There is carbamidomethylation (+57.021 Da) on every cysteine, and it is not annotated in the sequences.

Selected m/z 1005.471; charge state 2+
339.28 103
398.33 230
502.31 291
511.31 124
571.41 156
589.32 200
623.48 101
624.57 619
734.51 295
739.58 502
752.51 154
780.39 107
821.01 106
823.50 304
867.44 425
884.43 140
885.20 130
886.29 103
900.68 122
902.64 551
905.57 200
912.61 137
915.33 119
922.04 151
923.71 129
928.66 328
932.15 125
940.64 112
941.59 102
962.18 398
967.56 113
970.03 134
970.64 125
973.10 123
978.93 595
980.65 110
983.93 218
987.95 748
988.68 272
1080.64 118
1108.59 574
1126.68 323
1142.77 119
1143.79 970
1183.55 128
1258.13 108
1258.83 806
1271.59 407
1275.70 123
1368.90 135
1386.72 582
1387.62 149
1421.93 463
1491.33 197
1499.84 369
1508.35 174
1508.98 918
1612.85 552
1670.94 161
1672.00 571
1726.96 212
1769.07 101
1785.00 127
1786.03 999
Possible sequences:
- SHNYSYDQLYDLINEK[Label:13C(6)15N(2)] (prob. 0.99)
Calculated monoisotopic mass: 2008.9258 Da
Bonds covered: 14 of 15
Precursor neutral mass: 2008.927 Da
Residues the ladder does not order: Q8-L9
Fragment matches:
339.28,b3
398.33,y3
502.31,b4
571.41,b5-H2O
589.32,b5
624.57,y5
734.51,b6-H2O
739.58,y6
752.51,b6
867.44,b7
902.64,y7
928.66,b15 2+
962.18,y15 2+
967.56,a8
1080.64,a9
1108.59,b9
1143.79,y9
1258.83,y10
1271.59,b10
1386.72,b11
1387.62,b11 13C
1421.93,y11
1499.84,b12
1508.98,y12
1612.85,b13
1672.00,y13
1726.96,b14
1769.07,y14-NH3
1786.03,y14

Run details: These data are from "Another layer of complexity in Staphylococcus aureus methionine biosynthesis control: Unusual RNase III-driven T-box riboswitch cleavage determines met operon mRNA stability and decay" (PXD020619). Species of origin: Staphylococcus aureus subsp. aureus str. Newman. Digested with trypsin. Precursor fragmentation: CID. Low-resolution MS/MS; allow 0.5 m/z on fragment masses.